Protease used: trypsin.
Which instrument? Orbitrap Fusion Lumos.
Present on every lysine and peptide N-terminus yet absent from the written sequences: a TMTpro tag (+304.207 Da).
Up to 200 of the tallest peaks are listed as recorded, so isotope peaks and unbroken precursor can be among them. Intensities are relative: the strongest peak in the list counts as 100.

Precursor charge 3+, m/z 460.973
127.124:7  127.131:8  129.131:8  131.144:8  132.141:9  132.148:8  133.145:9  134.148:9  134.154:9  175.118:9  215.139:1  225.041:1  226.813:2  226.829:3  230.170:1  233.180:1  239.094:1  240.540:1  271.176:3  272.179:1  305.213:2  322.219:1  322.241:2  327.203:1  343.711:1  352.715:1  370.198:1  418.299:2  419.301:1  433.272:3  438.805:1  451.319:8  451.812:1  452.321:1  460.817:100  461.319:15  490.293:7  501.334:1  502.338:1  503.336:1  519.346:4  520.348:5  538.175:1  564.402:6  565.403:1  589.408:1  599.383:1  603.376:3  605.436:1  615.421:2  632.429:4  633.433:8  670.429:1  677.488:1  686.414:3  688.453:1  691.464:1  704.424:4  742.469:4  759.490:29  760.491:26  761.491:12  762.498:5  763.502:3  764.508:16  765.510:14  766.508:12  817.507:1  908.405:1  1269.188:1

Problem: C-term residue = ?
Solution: K, lysine.

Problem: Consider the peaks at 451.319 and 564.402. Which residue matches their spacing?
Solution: With a residue mass of 113.084, leucine or isoleucine (L/I) matches the gap of 113.083.

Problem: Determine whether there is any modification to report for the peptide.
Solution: No, none.

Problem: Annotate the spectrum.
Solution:
y1 +K 451.319
y2 +I 564.402
y3 +I 677.488
b1 +Q 433.272
b2 +G 490.293
b3 +I 603.376
b4 +T 704.424
b5 +I 817.507
b4-H2O 686.414
whole tag 305.213
reporter ion 127.124
reporter ion 127.131
reporter ion 129.131
reporter ion 131.144
reporter ion 132.141
reporter ion 132.148
reporter ion 133.145
reporter ion 134.148
reporter ion 134.154
y1 M+1 452.321
y2 M+1 565.403

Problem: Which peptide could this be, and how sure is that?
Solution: QGITIIK
Assignment confidence: fairly confident, 90%
Runners-up: QGITILK, doubtful, 5%
Leucine and isoleucine cannot be told apart here.

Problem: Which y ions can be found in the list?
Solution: y1, y2 and y3.

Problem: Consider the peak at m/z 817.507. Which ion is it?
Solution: The ion b5 gives the peak at m/z 817.507; it corresponds to the first 5 residues (QGITI), charge 1+.

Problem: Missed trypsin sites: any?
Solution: No site was missed.